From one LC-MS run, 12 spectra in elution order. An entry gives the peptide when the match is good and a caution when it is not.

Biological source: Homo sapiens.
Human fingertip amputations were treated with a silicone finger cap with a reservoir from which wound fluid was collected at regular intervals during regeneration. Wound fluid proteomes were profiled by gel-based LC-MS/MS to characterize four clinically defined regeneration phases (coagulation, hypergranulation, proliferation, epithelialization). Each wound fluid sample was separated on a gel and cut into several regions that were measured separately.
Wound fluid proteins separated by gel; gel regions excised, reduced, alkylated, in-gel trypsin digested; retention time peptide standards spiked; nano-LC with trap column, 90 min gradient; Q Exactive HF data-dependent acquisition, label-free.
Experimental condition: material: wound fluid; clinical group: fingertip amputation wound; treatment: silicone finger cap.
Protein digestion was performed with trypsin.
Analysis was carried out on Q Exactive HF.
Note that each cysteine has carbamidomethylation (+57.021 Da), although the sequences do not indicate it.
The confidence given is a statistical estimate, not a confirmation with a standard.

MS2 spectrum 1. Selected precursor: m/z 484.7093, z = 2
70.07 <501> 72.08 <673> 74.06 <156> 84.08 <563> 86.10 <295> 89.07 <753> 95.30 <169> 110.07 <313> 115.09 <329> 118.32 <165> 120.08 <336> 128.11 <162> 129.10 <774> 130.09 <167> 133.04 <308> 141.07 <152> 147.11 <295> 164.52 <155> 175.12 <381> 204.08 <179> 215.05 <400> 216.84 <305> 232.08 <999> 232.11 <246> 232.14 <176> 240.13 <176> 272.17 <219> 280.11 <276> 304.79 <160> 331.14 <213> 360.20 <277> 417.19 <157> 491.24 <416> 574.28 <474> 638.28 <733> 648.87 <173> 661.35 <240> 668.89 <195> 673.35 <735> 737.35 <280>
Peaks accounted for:
mz,ion
175.12,y1
232.14,y2
360.20,y3
491.24,y4
638.28,y5
737.35,y6
232.08,b2
331.14,b3
574.28,y5-CH4SO
673.35,y6-CH4SO
204.08,a2
72.08,imm V
133.04,imm C(cam)
What it could be:
- ACVM(ox)MQGR, 95%
Calculated monoisotopic mass: 967.4038 Da; Protein match: Purine nucleoside phosphorylase (PNP, P00491); Precursor neutral mass: 967.404 Da

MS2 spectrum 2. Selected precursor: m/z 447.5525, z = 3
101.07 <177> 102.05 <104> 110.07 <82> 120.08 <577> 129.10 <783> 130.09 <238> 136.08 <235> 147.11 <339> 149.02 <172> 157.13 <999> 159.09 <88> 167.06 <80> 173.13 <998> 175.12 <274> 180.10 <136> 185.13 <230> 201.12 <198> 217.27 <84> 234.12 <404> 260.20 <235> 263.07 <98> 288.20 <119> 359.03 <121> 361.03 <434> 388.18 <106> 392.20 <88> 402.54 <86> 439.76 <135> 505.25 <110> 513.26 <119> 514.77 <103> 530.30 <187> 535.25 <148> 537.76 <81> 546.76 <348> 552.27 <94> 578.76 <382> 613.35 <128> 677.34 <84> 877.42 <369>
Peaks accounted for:
mz,ion
147.11,y1
260.20,y2
505.25,y8²⁺
578.76,y9²⁺
185.13,b2
129.10,y1-H2O
130.09,y1-NH3
546.76,y9-CH4SO²⁺
157.13,a2
102.05,imm E
What it could be:
- ALM(ox)DETM(ox)KELK, 90%
Calculated monoisotopic mass: 1339.6363 Da; Protein match: Apolipoprotein E (APOE, P02649); Precursor neutral mass: 1339.636 Da

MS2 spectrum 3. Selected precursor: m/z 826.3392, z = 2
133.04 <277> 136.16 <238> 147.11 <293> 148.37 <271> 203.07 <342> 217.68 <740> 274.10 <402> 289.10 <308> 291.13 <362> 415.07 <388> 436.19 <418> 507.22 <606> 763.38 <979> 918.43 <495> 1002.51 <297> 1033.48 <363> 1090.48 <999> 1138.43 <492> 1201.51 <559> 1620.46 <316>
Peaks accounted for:
mz,ion
147.11,y1
436.19,y3
507.22,y4
918.43,y9
1090.48,y11
203.07,b2
274.10,b3
1201.51,y12-NH3
289.10,internal-CQ
133.04,imm C(cam)
What it could be:
- SDACQGDSGGPLACEK, 99%
Calculated monoisotopic mass: 1650.6614 Da; Protein match: Hepatocyte growth factor activator serine protease (HGFAC, Q04756); Precursor neutral mass: 1650.664 Da

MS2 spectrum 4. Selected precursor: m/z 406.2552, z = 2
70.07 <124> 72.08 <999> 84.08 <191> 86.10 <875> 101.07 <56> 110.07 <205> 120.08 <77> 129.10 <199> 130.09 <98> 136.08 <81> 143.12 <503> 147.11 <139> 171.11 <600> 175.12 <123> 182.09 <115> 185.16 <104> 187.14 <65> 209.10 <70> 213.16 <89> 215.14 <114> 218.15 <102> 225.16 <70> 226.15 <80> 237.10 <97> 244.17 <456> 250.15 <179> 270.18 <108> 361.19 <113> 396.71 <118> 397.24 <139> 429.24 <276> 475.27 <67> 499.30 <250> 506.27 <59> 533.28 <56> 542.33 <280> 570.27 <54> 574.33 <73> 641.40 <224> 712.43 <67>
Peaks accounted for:
mz,ion
147.11,y1
218.15,y2
542.33,y5
641.40,y6
171.11,b2
270.18,b3
129.10,y1-H2O
130.09,y1-NH3
143.12,a2
185.16,internal-IV-CO
213.16,internal-IV
70.07,imm P
72.08,imm V
84.08,imm K-NH3
86.10,imm L/I
What it could be:
- GIVPNLAK, 55%
- something else, 45%
Precursor neutral mass: 810.496 Da

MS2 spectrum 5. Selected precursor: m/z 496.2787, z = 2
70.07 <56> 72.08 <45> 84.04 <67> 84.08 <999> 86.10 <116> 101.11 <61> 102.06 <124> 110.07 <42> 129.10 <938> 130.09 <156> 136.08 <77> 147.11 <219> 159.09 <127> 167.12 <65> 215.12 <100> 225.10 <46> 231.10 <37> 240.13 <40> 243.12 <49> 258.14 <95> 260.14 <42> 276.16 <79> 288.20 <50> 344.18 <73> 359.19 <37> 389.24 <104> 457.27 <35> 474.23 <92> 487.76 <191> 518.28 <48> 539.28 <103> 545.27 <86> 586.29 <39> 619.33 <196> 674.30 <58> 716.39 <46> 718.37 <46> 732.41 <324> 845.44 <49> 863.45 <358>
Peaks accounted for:
mz,ion
147.11,y1
276.16,y2
389.24,y3
863.45,y7
716.39,b6
845.44,b7
129.10,y1-H2O
130.09,y1-NH3
258.14,y2-H2O
586.29,b5-NH3
101.11,a1
487.76,precursor-NH3²⁺
72.08,imm V
84.04,imm E-H2O
84.08,imm K-NH3
86.10,imm L/I
102.06,imm E
What it could be:
- KDM(ox)VILEK, 80%
- something else, 20%
Precursor neutral mass: 990.543 Da

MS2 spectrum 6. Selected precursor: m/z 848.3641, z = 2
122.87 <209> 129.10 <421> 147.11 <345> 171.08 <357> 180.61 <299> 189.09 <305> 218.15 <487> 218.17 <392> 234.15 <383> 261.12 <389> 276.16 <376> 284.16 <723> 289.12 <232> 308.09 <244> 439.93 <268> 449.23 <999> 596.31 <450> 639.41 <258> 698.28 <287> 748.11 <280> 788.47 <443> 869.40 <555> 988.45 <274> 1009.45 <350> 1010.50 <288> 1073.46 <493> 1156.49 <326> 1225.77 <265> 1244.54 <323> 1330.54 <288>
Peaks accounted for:
mz,ion
147.11,y1
234.15,y2
449.23,y4
596.31,y5
869.40,y8
1073.46,y10
189.09,b2
129.10,y1-H2O
1156.49,y11-CH4SO
171.08,b2-H2O
284.16,b3-H2O
What it could be:
- STLSSM(ox)GM(ox)SDAFSQSK, 90%
Calculated monoisotopic mass: 1694.7128 Da; Protein match: Serpin B10 (SERPINB10, P48595); Precursor neutral mass: 1694.714 Da

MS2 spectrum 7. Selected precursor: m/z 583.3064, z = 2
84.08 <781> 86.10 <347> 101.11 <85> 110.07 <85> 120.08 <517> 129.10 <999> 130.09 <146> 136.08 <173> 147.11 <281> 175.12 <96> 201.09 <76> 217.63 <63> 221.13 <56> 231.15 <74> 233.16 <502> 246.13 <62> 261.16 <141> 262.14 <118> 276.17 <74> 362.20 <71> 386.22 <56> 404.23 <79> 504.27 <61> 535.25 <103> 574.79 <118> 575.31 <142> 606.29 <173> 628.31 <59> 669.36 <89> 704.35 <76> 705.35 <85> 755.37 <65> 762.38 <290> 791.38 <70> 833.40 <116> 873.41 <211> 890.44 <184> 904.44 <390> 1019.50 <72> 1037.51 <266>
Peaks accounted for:
mz,ion
147.11,y1
262.14,y2
535.25,y4
606.29,y5
705.35,y6
762.38,y7
890.44,y8
1037.51,y9
276.17,b2
404.23,b3
791.38,b7
1019.50,b9
129.10,y1-H2O
130.09,y1-NH3
873.41,y8-NH3
386.22,b3-H2O
101.11,a1
574.79,precursor-NH3²⁺
84.08,imm K-NH3
86.10,imm L/I
120.08,imm F
What it could be:
- KFQGVACLDK, 99%
Calculated monoisotopic mass: 1164.5961 Da; Protein match: Myeloid cell nuclear differentiation antigen (MNDA, P41218); Precursor neutral mass: 1164.598 Da

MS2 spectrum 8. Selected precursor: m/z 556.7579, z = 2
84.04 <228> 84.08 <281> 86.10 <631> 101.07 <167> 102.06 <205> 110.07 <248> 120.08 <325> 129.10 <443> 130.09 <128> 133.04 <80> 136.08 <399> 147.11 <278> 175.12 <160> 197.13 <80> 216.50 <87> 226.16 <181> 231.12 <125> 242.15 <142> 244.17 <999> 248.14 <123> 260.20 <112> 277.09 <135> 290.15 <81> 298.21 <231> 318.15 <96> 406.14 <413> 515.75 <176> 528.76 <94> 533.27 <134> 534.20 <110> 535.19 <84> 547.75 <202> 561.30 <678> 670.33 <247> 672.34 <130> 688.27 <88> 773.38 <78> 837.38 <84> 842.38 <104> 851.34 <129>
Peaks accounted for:
mz,ion
147.11,y1
244.17,y2
561.30,y5
837.38,y7
129.10,y1-H2O
130.09,y1-NH3
226.16,y2-H2O
672.34,y6-H2O
773.38,y7-CH4SO
406.14,b3-NH3
534.20,b4-H2O
535.19,b4-NH3
688.27,b6-H2O
851.34,b7-H2O
101.07,a1
248.14,a2
547.75,precursor-H2O²⁺
277.09,internal-M(ox)E
318.15,internal-PGY
84.04,imm E-H2O
84.08,imm K-NH3
102.06,imm E
120.08,imm F
136.08,imm Y
What it could be:
- QFM(ox)EPGYPK, 99%
Calculated monoisotopic mass: 1111.5008 Da; Protein match: Neutrophil collagenase (MMP8, P22894); Precursor neutral mass: 1111.501 Da

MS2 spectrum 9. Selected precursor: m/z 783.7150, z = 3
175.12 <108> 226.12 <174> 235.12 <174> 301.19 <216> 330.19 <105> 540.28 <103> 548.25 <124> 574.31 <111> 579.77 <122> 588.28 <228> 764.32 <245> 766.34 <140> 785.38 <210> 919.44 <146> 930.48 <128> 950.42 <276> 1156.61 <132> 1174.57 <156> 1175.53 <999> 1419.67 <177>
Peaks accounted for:
mz,ion
301.19,y3
548.25,y5
764.32,y7
950.42,y9
1175.53,y11
588.28,y11²⁺
1419.67,y13
235.12,b2
930.48,b8
579.77,y11-NH3²⁺
330.19,b3-H2O
226.12,internal-QP
What it could be:
- HPLKPDNQPFPQSVSESCPGK, 90%
Calculated monoisotopic mass: 2348.1219 Da; Protein match: Histidine-rich glycoprotein (HRG, P04196); Precursor neutral mass: 2348.123 Da

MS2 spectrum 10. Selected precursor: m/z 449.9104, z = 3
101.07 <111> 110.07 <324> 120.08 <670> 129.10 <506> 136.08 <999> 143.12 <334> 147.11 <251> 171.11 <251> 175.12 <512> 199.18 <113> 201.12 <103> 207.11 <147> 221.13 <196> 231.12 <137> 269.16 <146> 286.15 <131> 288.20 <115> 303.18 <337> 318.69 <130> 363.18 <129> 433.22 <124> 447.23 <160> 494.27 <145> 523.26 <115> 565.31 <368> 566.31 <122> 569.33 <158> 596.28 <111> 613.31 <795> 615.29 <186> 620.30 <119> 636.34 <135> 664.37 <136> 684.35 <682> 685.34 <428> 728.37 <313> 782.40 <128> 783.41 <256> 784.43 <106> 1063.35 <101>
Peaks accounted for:
mz,ion
175.12,y1
303.18,y2
613.31,y4
684.35,y5
783.41,y6
494.27,b4
565.31,b5
664.37,b6
286.15,y2-NH3
433.22,y3-NH3
596.28,y4-NH3
363.18,b3-H2O
143.12,internal-AV-CO
171.11,internal-AV
101.07,imm Q
110.07,imm H
120.08,imm F
136.08,imm Y
What it could be:
- DKHLAVAYFQR, 99%
Calculated monoisotopic mass: 1346.7095 Da; Protein match: Neutrophil cytosol factor 2 (NCF2, P19878); Precursor neutral mass: 1346.709 Da

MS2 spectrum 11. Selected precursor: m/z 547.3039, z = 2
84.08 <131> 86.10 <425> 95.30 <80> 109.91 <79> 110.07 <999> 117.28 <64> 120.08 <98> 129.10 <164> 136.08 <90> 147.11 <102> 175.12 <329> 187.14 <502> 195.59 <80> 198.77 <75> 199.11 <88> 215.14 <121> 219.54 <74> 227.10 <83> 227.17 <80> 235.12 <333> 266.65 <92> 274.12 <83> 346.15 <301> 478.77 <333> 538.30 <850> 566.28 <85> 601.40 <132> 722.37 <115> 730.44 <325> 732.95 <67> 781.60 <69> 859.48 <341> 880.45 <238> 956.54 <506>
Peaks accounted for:
mz,ion
175.12,y1
601.40,y5
730.44,y6
859.48,y7
956.54,y8
478.77,y8²⁺
235.12,b2
346.15,b3-H2O
538.30,precursor-H2O²⁺
199.11,internal-PE-CO
227.10,internal-PE
86.10,imm L/I
110.07,imm H
What it could be:
- HPEELSLLR, 99%
Calculated monoisotopic mass: 1092.5928 Da; Protein match: Fermitin family homolog 3 (FERMT3, Q86UX7); Precursor neutral mass: 1092.593 Da

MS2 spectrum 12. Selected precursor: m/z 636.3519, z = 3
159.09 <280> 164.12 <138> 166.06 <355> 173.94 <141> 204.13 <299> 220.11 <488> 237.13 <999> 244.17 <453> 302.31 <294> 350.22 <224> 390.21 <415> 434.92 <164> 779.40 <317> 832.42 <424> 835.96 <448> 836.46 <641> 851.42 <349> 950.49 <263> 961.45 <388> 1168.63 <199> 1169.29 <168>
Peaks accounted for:
mz,ion
779.40,y12²⁺
835.96,y13²⁺
237.13,b2
350.22,b3
832.42,y6-NH3
159.09,imm W
836.46,y13²⁺ 13C
What it could be:
- VHLPEVRVQVWFQNR, 60%
- something else, 40%
Precursor neutral mass: 1906.034 Da